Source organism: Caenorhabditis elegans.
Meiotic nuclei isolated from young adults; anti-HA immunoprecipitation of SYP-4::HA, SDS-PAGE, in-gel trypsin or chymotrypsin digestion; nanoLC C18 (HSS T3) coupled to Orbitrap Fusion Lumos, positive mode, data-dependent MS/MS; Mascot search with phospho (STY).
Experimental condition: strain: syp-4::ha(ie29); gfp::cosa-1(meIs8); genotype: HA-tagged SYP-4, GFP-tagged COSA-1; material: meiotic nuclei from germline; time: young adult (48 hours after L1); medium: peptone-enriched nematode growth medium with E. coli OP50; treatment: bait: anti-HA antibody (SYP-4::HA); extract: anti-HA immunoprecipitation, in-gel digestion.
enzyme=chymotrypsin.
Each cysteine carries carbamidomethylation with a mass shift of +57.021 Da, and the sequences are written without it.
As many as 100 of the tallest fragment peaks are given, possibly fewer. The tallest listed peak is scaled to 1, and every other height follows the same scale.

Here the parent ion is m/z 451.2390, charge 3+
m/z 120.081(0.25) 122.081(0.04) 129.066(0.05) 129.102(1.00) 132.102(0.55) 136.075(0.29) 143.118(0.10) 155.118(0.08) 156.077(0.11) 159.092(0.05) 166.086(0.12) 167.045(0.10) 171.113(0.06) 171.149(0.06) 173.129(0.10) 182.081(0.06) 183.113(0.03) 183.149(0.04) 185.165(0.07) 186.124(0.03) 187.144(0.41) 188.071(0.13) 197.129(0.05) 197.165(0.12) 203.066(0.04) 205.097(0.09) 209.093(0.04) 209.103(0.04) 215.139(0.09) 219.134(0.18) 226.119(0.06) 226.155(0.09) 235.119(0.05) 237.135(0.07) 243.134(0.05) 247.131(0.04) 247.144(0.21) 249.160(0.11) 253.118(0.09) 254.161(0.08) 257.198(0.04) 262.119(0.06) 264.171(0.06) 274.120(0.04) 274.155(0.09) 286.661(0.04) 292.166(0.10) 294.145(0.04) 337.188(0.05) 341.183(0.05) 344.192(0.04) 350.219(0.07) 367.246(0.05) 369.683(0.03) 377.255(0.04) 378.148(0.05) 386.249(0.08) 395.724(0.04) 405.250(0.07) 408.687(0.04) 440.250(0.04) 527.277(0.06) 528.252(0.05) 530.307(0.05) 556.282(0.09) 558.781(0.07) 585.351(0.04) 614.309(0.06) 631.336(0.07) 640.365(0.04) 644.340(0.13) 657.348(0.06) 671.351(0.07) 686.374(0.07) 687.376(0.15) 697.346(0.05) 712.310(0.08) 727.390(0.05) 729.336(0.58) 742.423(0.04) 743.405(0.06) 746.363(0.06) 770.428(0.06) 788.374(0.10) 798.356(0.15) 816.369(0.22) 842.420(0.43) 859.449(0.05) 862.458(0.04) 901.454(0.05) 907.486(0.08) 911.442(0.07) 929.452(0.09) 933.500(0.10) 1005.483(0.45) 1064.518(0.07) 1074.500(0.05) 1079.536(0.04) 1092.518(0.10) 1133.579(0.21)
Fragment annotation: y1 (132.102), Imm-Y (136.075), y2 (219.134), a2 (264.171), b2-H2O (274.155), b2 (292.166), a3 (377.255), b6++ (386.249), b3 (405.250), b9-NH3++ (558.781), y8-H2O (929.452), b9 (1133.579)
Leading candidate: KYLPRLCSDSL
Match confidence: 99%
Chemical formula: C59H98N16O18S; Explained intensity: 17%; Backbone bonds with an ion: 5 of 10; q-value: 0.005; Species: Caenorhabditis elegans; Measured neutral mass: 1350.695 Da; Order not fixed by the main ion series: K1-Y2, P4-L6, C7-D9